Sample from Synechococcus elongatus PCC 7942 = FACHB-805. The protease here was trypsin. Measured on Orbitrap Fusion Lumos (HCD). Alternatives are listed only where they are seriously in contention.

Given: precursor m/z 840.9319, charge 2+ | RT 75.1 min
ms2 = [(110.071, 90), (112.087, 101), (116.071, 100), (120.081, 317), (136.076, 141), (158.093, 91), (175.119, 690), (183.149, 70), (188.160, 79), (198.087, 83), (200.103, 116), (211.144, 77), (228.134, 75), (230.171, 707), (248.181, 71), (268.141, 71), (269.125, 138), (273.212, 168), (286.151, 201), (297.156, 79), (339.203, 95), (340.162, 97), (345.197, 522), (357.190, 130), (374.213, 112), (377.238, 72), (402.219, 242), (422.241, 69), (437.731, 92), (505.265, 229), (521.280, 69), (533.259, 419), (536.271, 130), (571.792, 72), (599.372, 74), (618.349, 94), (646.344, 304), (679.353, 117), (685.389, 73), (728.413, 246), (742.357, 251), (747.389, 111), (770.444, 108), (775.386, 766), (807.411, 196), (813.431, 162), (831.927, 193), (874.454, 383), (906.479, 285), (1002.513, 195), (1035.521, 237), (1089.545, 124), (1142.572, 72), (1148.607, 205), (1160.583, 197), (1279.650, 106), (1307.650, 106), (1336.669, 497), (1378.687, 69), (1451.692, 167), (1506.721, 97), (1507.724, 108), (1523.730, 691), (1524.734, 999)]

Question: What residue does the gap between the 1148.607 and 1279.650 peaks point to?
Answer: Peak-to-peak difference 131.043; matches methionine (M), residue mass 131.040.

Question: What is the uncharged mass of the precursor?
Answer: 1679.849 Da. Working: subtract the proton mass 1.00728 from the m/z, then multiply by 2.

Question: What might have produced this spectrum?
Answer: [+229.1629]-N[+0.9840]GMLEVQSAFAQR (99%)

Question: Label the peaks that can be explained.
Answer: 112.09 [immonium R-NH3]; 120.08 [immonium F]; 158.09 [y1-NH3]; 175.12 [y1]; 200.10 [AQ internal]; 228.13 [VQ internal]; 230.17 [cleaved tag]; 286.15 [y2-NH3]; 345.20 [b1]; 357.19 [y3-NH3]; 374.21 [y3]; 402.22 [b2]; 505.27 [a3]; 521.28 [y4]; 533.26 [b3]; 618.35 [a4]; 646.34 [b4]; 679.35 [y6]; 747.39 [a5]; 775.39 [b5]; 807.41 [y7]; 831.93 [parent-H2O++]; 874.45 [b6]; 906.48 [y8]; 1002.51 [b7]; 1035.52 [y9]; 1089.55 [b8]; 1142.57 [b9-H2O]; 1148.61 [y10]; 1160.58 [b9]; 1279.65 [y11]; 1307.65 [b10]; 1336.67 [y12]; 1378.69 [b11]

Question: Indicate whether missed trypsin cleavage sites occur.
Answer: No missed cleavages.